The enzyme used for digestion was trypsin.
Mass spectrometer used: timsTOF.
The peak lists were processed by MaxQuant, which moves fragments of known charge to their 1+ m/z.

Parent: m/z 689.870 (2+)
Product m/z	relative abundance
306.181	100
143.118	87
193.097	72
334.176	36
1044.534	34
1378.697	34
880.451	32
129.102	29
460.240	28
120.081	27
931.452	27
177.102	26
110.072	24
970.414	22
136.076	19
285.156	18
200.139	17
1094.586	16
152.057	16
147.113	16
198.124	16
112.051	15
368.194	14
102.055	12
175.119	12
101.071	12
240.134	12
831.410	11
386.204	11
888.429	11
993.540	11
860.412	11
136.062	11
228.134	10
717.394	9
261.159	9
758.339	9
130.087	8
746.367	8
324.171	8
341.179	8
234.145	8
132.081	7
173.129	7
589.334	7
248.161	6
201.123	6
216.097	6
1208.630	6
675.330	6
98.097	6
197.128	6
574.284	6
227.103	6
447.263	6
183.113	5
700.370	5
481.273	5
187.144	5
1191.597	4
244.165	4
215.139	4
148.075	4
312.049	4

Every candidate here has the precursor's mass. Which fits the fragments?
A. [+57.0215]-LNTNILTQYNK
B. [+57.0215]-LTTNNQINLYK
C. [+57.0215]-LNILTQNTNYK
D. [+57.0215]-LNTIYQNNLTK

Answer: D
Matched b and y ions: 7 for A, 2 for B, 4 for C and 10 for D.

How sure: 85%
Annotated peaks: 147.113 [y1 +K], 248.161 [y2 +T], 589.334 [y5 +NNL], 717.394 [y6 +Q], 880.451 [y7 +Y], 993.540 [y8 +I], 1094.586 [y9 +T], 1208.630 [y10 +N], 285.156 [b2 +[+57.0215]-LN], 386.204 [b3 +T], 129.102 [y1-H2O], 130.087 [y1-NH3], 700.370 [y6-NH3], 1191.597 [y10-NH3], 368.194 [b3-H2O], 481.273 [b4-H2O], 143.118 [a1], 101.071 [immonium Q], 136.076 [immonium Y]